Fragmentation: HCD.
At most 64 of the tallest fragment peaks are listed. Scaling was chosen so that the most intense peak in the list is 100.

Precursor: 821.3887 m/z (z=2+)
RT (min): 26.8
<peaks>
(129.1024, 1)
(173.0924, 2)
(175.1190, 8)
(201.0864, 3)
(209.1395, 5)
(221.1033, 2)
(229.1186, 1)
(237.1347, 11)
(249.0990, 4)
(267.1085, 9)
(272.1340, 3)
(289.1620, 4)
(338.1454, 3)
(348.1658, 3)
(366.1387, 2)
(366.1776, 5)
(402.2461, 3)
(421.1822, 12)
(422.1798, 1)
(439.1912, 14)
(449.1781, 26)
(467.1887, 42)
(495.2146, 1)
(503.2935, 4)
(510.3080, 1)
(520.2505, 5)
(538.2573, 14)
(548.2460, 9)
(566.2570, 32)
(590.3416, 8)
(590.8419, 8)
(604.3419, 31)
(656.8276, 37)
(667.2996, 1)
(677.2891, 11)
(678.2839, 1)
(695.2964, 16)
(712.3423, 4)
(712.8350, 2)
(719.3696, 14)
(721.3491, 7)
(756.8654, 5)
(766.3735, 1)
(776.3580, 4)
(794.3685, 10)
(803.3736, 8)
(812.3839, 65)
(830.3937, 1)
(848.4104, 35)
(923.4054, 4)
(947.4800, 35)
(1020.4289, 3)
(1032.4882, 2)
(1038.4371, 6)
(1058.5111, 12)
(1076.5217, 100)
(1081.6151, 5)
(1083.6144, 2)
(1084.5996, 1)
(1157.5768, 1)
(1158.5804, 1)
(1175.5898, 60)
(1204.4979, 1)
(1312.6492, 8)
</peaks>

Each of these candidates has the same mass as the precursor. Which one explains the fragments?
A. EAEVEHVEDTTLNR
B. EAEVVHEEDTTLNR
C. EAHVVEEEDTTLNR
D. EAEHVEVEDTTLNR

D - EAEHVEVEDTTLNR.

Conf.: firm
Fragment matches: {"a2": 173.0924, "y1": 175.1190, "b2": 201.0864, "HV-CO internal": 209.1395, "VE internal": 229.1186, "HV internal": 237.1347, "EH-H2O internal": 249.0990, "EH internal": 267.1085, "y2-NH3": 272.1340, "y2": 289.1620, "AEH internal": 338.1454, "EHV-H2O internal": 348.1658, "EHV internal": 366.1776, "y3": 402.2461, "a4": 439.1912, "b4-H2O": 449.1781, "b4": 467.1887, "y4": 503.2935, "b5-H2O": 548.2460, "b5": 566.2570, "y5": 604.3419, "y11++": 656.8276, "a6": 667.2996, "b6-H2O": 677.2891, "b6": 695.2964, "y12-H2O++": 712.3423, "y12-NH3++": 712.8350, "y6": 719.3696, "y12++": 721.3491, "y13++": 756.8654, "a7": 766.3735, "b7-H2O": 776.3580, "b7": 794.3685, "prec-H2O++": 812.3839, "y7-H2O": 830.3937, "y7": 848.4104, "b8": 923.4054, "y8": 947.4800, "b9-H2O": 1020.4289, "b9": 1038.4371, "y9-H2O": 1058.5111, "y9": 1076.5217, "y10-H2O": 1157.5768, "y10-H2O isotope": 1158.5804, "y10": 1175.5898, "y11": 1312.6492}